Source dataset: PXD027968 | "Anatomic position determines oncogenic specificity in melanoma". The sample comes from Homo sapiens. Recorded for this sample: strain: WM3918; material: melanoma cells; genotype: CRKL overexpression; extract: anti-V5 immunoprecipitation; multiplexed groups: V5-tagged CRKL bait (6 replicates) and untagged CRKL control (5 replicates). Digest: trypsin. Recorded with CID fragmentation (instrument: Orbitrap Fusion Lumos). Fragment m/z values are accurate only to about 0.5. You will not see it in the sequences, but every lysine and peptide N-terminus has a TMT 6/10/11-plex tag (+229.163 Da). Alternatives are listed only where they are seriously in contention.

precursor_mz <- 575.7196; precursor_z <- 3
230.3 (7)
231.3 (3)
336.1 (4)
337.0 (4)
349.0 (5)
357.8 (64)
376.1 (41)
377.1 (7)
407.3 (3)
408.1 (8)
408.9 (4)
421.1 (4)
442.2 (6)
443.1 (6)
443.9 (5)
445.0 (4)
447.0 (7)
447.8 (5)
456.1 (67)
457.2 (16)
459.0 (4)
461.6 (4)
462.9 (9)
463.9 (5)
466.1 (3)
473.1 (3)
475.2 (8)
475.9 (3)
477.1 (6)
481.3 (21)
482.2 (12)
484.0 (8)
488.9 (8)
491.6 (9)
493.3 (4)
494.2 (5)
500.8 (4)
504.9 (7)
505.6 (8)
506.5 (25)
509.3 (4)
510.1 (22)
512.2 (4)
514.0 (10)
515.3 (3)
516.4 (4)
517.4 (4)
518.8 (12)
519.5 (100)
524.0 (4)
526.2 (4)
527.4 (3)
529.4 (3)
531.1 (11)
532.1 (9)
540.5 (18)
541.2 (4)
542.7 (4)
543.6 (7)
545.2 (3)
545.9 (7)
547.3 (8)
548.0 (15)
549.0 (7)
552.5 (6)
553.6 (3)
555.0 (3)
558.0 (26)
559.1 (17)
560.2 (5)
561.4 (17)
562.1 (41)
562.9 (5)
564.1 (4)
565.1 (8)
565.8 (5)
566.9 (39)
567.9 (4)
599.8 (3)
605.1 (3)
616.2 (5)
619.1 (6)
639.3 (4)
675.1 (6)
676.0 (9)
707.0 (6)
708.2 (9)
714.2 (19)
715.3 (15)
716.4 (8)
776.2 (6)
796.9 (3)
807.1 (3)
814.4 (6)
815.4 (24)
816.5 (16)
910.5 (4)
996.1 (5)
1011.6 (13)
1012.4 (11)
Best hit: IIIFVPVPQLK
Certainty: 99%
Other possibilities: none
Theoretical neutral mass: 1724.1370 Da
Mass error: -0.0 ppm
Intensity explained: 27%
Protein match: Small ribosomal subunit protein eS7 (RPS7, P62081)
Residues: 60-70
Neutral mass: 1724.137 Da
Cleavage: one end was not made by the enzyme
Ions assigned: 376.1 y1, 714.2 y4, 357.8 y4²⁺, 910.5 y6, 815.4 b5, 408.1 b5²⁺, 1011.6 b7, 506.5 b7²⁺, 541.2 a3, 456.1 b2 or y6²⁺, 377.1 y1 iso1, 816.5 b5 iso1